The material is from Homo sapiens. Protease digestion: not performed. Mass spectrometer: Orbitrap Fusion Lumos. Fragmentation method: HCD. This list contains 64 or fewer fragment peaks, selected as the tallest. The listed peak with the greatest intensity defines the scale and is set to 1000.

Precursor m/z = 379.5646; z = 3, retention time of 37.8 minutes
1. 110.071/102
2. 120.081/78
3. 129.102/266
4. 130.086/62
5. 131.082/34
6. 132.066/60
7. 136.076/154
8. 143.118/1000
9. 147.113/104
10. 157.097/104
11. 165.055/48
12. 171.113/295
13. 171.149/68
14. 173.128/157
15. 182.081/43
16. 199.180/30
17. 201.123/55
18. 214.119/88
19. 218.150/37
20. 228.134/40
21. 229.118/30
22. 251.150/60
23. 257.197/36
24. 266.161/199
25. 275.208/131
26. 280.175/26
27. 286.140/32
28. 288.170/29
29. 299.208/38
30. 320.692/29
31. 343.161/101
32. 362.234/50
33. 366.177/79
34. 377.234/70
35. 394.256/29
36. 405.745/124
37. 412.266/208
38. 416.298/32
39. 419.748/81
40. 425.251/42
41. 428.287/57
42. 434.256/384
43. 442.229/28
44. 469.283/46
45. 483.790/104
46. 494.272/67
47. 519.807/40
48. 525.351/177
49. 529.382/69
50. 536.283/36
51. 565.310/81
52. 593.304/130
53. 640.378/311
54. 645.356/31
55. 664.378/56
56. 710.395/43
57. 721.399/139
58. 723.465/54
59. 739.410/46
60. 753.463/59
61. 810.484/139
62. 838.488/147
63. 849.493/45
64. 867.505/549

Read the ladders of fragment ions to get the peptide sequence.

Precursor record: m/z 379.5646 | charge 3+ | neutral mass 1135.672 Da.

y series, C-terminal end first, starting from the mass of water plus a proton (19.018):
y1 147.113: +128.095 = K
y2 275.208: +128.095 = K
y3 412.266: +137.058 = H
y4 525.351: +113.085 = L/I
y5 640.378: +115.027 = D
y6 753.463: +113.085 = L/I
y7 810.484: +57.021 = G
y8 867.505: +57.021 = G
Beyond the last y ion, up to the whole peptide (MH+): 269.17 = a gap (could be L/I + R, in either order)

Combined: [gap 269.17]GGLDLHKK. These steps give only the mass of each gap. L = Leu or Ile.

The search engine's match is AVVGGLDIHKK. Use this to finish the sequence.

AVV weighs 269.174, for the gap of 269.17.
Total: 1135.671 Da calculated, 1135.672 Da from the precursor.

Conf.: near certain, 99%
Peak annotations:
m/z 147.11: y1
m/z 275.21: y2
m/z 412.27: y3
m/z 525.35: y4
m/z 640.38: y5
m/z 320.69: y5^2
m/z 753.46: y6
m/z 377.23: y6^2
m/z 810.48: y7
m/z 405.75: y7^2
m/z 867.51: y8
m/z 434.26: y8^2
m/z 483.79: y9^2
m/z 171.11: b2
m/z 129.10: y1-18
m/z 130.09: y1-17
m/z 257.20: y2-18
m/z 394.26: y3-18
m/z 849.49: y8-18
m/z 425.25: y8-18^2
m/z 143.12: a2
m/z 157.10: VG internal
m/z 201.12: LD-28 internal
m/z 214.12: VGG internal
m/z 228.13: GGL internal
m/z 229.12: LD internal
m/z 251.15: IH internal
m/z 266.16: HK internal
m/z 286.14: GLD internal
m/z 343.16: GGLD internal
m/z 366.18: DIH internal
m/z 494.27: DIHK internal
m/z 110.07: H immonium